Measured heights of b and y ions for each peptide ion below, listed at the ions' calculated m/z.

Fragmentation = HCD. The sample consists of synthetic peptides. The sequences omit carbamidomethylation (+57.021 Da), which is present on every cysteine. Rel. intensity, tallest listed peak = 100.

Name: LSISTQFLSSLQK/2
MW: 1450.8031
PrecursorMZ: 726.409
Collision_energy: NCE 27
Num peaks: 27
147.11 8 y1
201.12 33 b2
275.17 9 y2
314.21 5 b3
338.21 2 y6 2+
388.26 6 y3
401.24 11 b4
475.29 20 y4
475.77 1 y8 2+
502.29 2 b5
526.29 4 y9 2+
562.32 41 y5
569.81 3 y10 2+
626.35 19 y11 2+
630.35 4 b6
669.87 3 y12 2+
675.40 33 y6
777.41 5 b7
822.47 53 y7
890.50 3 b8
950.53 35 y8
977.53 2 b9
1051.58 46 y9
1138.61 100 y10
1251.69 19 y11
1305.70 1 b12
1338.73 11 y12

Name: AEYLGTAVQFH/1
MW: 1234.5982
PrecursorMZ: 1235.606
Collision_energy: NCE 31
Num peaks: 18
156.08 100 y1
201.09 20 b2
303.15 100 y2
364.15 79 b3
431.20 83 y3
477.23 16 b4
530.27 69 y4
534.26 17 b5
601.31 47 y5
635.30 35 b6
702.36 22 y6
706.34 56 b7
759.38 64 y7
805.41 36 b8
872.46 18 y8
933.47 16 b9
1035.53 20 y9
1080.54 12 b10

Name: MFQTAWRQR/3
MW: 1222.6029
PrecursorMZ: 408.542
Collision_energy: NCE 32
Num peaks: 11
175.12 20 y1
279.12 2 b2
303.18 8 y2
323.18 3 y4 2+
358.70 8 y5 2+
409.23 26 y6 2+
473.25 62 y7 2+
546.79 100 y8 2+
645.36 3 y4
716.40 3 y5
817.44 4 y6